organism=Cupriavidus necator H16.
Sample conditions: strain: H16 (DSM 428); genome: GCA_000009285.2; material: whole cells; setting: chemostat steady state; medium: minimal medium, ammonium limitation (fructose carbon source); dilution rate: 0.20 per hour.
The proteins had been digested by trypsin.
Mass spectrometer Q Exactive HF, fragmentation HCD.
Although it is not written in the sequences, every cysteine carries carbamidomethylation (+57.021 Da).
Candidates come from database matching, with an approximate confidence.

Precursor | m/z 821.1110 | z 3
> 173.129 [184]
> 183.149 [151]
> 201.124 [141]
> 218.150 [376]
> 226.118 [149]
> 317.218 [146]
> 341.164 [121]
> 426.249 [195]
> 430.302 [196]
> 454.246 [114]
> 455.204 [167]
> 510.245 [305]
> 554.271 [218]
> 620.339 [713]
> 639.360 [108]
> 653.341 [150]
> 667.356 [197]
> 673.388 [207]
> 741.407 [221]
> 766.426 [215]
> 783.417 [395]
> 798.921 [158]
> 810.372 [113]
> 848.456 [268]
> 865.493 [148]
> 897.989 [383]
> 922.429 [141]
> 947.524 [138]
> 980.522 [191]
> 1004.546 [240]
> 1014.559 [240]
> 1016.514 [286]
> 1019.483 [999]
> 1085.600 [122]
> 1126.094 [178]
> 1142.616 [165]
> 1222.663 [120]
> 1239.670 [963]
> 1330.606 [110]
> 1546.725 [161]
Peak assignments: 218.150 (y(2) +AK), 317.218 (y(3) +V), 430.302 (y(4) +I), 673.388 (y(7) +GAD), 1014.559 (y(11)), 1085.600 (y(12) +A), 1142.616 (y(13) +G), 1239.670 (y(14) +P), 620.339 (y(14)++), 741.407 (y(16)++ +NK), 798.921 (y(17)++ +D), 848.456 (y(18)++ +V), 897.989 (y(19)++ +V), 947.524 (y(20)++ +V), 1004.546 (y(21)++ +N), 1126.094 (y(23)++ +GW), 783.417 (y(24)+++ +P), 454.246 (b(4)), 667.356 (b(6) +NV), 766.426 (b(7) +V), 865.493 (b(8) +V), 980.522 (b(9) +D), 1222.663 (b(11) +NK), 1016.514 (b(21)++), 201.124 (y(2)-NH3), 183.149 (a(2)), 426.249 (a(4)), 639.360 (a(6)), 226.118 (internal PGA), 455.204 (internal PGWN), 554.271 (internal PGWNV), 653.341 (internal PGWNVV)
Assignment: LPGWNVVVDNKPGAGGNIGADIVAK
P(correct): 0.50
Other possibilities: LPGWNVVVDNKPGAGGNIGADLVAK [0.50]
The sequence fits with Ile and with Leu.
Precursor neutral mass: 2460.311 Da